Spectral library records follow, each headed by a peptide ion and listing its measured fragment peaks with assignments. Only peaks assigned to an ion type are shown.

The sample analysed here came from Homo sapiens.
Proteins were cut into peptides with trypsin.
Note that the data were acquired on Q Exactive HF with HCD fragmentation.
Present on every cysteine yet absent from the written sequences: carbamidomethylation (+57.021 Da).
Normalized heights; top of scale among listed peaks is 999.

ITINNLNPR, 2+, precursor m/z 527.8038
(175.119 130) y1
(187.144 589) a2
(197.129 181) b2-18
(200.139 34) internal IN-28
(215.139 318) b2
(228.135 62) internal IN
(229.094 30) internal NN
(255.145 93) y2-17
(272.172 267) y2
(310.213 67) b3-18
(329.182 26) internal TIN
(342.178 55) internal INN
(369.190 54) y3-17
(386.215 167) y3
(456.223 34) internal NNLN
(499.299 171) y4
(596.310 35) y5-17
(613.342 280) y5
(710.361 130) y6-17
(727.384 999) y6
(823.443 61) y7-17
(840.469 701) y7
(923.504 37) y8-18
(924.494 42) y8-17
(941.517 382) y8
How sure: secure

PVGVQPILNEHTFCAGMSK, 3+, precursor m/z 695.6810
(120.081 312) imm F
(129.102 411) y1-18
(130.087 154) y1-17
(133.043 52) imm C(cam)
(147.113 161) y1
(157.097 86) internal VG
(169.134 999) a2
(183.150 146) internal PI-28
(197.129 394) b2
(211.144 110) internal PI
(216.134 59) y2-18
(226.118 50) internal QP
(228.135 54) internal VQ
(234.145 182) y2
(254.150 369) b3
(285.155 98) internal GVQ
(325.224 197) a4
(353.220 164) b4
(422.209 86) y4
(481.276 182) b5
(493.242 50) y5
(653.272 56) y6
(697.813 71) y12^2
(793.881 46) y14-18^2
(800.342 126) y7
(802.885 218) y14^2
(858.397 180) y15-17^2
(901.388 148) y8
(1038.437 48) y9
(1167.496 50) y10
(1281.529 84) y11
(1394.612 77) y12
(1604.749 126) y14
How sure: secure

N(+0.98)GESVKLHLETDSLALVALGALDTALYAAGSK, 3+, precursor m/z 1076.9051
(129.102 85) y1-18
(136.076 88) imm Y
(185.128 78) internal LA
(234.145 55) y2
(242.150 109) internal ALG
(291.165 138) y3
(302.098 122) b3
(362.204 179) y4
(371.120 59) b4-18
(389.130 69) b4
(433.241 210) y5
(470.187 126) b5-18
(488.194 85) b5
(596.302 238) y6
(616.295 55) b6
(662.819 60) b12^2
(697.334 102) b13-18^2
(706.339 140) b13^2
(709.385 172) y7
(729.374 66) b7
(753.872 116) b14-18^2
(762.881 147) b14^2
(780.424 123) y8
(789.396 121) b15-18^2
(798.398 546) b15^2
(845.935 85) b16-18^2
(854.939 373) b16^2
(881.472 210) y9
(895.474 59) b17-18^2
(904.472 197) b17^2
(940.000 132) b18^2
(979.515 56) b9
(996.501 369) y10
(1108.587 144) b22-17^2
(1109.585 380) y11
(1180.622 321) y12
(1237.643 999) y13
(1350.732 276) y14
(1421.762 310) y15
(1520.823 102) y16
(1595.778 79) b15
How sure: probable